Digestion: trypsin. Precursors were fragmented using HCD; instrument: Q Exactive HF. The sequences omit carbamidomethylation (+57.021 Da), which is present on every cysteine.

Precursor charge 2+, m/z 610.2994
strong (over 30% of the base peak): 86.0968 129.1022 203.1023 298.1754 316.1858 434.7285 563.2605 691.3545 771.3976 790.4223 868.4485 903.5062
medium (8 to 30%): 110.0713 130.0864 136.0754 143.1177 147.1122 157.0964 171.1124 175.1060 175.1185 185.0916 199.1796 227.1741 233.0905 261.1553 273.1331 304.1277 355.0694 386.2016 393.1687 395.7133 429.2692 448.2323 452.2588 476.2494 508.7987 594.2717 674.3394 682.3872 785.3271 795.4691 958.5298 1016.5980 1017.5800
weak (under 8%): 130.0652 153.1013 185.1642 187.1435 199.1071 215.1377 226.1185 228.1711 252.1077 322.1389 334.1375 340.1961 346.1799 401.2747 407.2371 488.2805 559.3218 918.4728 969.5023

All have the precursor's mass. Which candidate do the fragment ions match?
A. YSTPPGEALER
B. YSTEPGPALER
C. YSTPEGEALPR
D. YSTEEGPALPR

Which one? A, YSTPPGEALER.

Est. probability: 0.99
Labelled peaks: y1 = 175.1185, y4 = 488.2805, y6 = 674.3394, y7 = 771.3976, y7++ = 386.2016, y8 = 868.4485, y8++ = 434.7285, y9 = 969.5023, y9-H2O++ = 476.2494, b2-H2O = 233.0905, b3-H2O = 334.1375, imm. L/I = 86.0968, imm. Y = 136.0754
Apparently also in the isolation window: TTLIVKDCIR, 2+, precursor 609.84. Ions: b2 = 203.1023, b3 = 316.1858, b4 = 429.2692, y3 = 448.2323, y4 = 563.2605, y5 = 691.3545, y6 = 790.4223, y7 = 903.5062